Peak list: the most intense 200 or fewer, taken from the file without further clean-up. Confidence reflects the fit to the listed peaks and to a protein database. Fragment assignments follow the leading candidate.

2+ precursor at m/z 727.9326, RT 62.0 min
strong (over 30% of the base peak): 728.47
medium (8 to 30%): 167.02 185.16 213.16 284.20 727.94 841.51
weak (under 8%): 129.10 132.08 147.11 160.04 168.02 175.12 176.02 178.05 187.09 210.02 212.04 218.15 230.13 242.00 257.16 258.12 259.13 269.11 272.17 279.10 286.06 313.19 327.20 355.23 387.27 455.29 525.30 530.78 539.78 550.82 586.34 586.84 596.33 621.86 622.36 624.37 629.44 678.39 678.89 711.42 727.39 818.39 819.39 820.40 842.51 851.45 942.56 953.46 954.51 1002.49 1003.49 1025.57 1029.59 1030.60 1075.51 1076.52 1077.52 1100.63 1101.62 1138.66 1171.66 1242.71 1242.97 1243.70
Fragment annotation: y1+ +K at 147.11 | y2+ +A at 218.15 | y6+ at 629.44 | y8+ +PD at 841.51 | y9+ +T at 942.56 | y10+ +S at 1029.59 | y11+ +A at 1100.63 | y11++ at 550.82 | y12+ +A at 1171.66 | y12++ at 586.34 | y13+ +A at 1242.71 | y13++ at 621.86 | y14++ +I at 678.39 | b2+ +VI at 213.16 | b3+ +A at 284.20 | b4+ +A at 355.23 | b10+ at 954.51 | b12+ +LA at 1138.66 | y1-H2O+ at 129.10 | b7-H2O+ at 596.33 | b11-H2O++ at 525.30 | a2+ at 185.16 | IAAA internal at 327.20 | PDKLAV internal at 624.37 | y12++ 13C at 586.84 | y13++ 13C at 622.36 | y8+ 13C at 842.51 | y10+ 13C at 1030.60
Peptide: VIAAASTPDKLAVAK, 99%
Modifications: none
Calculated mass: 1453.8504 Da
Precursor mass error: +0.1 ppm
Intensity explained: 33%
Cleavages seen: 12 of 14
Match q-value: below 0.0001
Protein's organism: Pseudomonas aeruginosa
Measured neutral mass: 1453.851 Da
Order not shown by the fragments: P8-D9, L11-A12

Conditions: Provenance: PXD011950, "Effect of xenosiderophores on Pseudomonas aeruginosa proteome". Taxon: Pseudomonas aeruginosa PAO1. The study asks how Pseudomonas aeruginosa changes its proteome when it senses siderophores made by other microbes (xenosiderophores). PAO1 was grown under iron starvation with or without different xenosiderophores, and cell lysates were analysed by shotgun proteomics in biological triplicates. Sample conditions: strain: PAO1; material: cell lysate; medium: iron-starvation medium. Proteolysis: trypsin. Acquisition instrument: Q Exactive.